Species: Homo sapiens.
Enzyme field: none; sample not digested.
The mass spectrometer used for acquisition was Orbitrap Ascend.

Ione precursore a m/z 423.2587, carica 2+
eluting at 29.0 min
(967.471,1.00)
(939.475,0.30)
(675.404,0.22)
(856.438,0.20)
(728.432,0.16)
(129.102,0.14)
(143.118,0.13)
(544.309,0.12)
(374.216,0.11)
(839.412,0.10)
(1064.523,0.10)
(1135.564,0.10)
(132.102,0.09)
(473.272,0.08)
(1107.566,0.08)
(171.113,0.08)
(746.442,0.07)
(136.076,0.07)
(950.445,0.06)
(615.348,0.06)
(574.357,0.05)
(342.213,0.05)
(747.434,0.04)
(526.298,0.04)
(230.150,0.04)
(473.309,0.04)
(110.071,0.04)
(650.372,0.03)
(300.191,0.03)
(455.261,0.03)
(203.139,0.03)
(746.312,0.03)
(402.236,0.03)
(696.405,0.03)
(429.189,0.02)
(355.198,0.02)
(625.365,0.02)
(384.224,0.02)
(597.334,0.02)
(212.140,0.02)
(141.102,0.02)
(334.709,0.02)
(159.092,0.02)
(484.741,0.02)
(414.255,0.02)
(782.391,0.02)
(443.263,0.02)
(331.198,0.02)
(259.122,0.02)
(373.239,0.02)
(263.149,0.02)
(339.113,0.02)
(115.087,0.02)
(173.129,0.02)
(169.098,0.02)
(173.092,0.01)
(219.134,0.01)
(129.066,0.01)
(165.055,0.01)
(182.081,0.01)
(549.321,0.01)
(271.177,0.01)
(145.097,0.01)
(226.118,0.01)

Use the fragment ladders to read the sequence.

Charge 2+ and m/z 423.2587 put the neutral mass of the precursor at 844.503 Da.

y series read C-terminus first; origin at water plus a proton (19.018):
y1 132.102: +113.084 = L/I
y2 203.139: +71.037 = A
y(n) 473.309: +270.170 = residues left unassigned
y(n) 574.357: +101.048 = T
y(n) 675.404: +101.047 = T
y(n) 746.442: +71.038 = A
Gap from the last y ion to MH+: 99.07 = V

Partial sequence: VATT<gap 270.170>AL. I and L are not distinguished.

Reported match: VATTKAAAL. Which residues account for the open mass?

270.170: KAA, 270.169 by calculation
Total: 844.502 Da calculated, 844.503 Da from the precursor.

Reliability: confident
Ion assignments:
| m/z | ion |
|---|---|
| 132.102 | y1 |
| 143.118 | a2 |
| 171.113 | b2 |
| 203.139 | y2 |
| 271.177 | internal KAA |
| 331.198 | internal TTK |
| 342.213 | internal KAAA |
| 355.198 | b4-H2O |
| 402.236 | internal ATTK |
| 414.255 | p-H2O++ |
| 473.309 | y5 |
| 574.357 | y6 |
| 625.365 | b7-H2O |
| 675.404 | y7 |
| 696.405 | b8-H2O |
| 728.432 | y8-H2O |
| 746.442 | y8 |